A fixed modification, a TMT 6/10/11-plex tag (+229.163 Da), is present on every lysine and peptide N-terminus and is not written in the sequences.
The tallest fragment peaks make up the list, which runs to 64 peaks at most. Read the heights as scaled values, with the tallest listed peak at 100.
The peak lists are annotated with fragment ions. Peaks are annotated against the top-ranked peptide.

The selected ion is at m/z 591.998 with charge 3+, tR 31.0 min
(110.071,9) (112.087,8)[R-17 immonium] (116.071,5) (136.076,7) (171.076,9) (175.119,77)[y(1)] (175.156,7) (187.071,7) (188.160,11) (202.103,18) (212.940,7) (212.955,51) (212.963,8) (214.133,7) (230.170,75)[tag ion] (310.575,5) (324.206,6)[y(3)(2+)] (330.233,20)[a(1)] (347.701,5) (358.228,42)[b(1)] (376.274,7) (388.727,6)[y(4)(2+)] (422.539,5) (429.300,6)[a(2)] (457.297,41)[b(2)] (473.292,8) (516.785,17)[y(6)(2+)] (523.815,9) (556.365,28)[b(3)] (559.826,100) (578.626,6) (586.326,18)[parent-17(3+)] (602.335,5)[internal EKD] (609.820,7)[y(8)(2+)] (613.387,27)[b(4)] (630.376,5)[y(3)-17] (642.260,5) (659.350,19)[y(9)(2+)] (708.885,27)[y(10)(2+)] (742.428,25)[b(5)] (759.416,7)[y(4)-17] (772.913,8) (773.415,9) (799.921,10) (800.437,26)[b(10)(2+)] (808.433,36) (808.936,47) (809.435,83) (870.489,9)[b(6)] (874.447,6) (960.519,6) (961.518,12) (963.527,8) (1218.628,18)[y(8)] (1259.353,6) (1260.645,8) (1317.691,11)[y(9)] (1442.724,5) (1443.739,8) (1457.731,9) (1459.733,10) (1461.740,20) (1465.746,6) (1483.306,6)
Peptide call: QVVGEQQEKDR
Chance of being right: 99%
Mods: only the fixed ones
Monoisotopic mass: 1772.9787 Da
Intensity explained: 47%
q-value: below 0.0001
Protein: Alpha-hemoglobin-stabilizing protein (AHSP, F6RTV5)
Organism: Equus caballus
Stretches of unproven order: K9-D10

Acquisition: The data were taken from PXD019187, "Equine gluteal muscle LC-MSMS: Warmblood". The sample was sourced from Equus caballus. Enzyme used for proteolysis: trypsin. Instrument used: Q Exactive HF.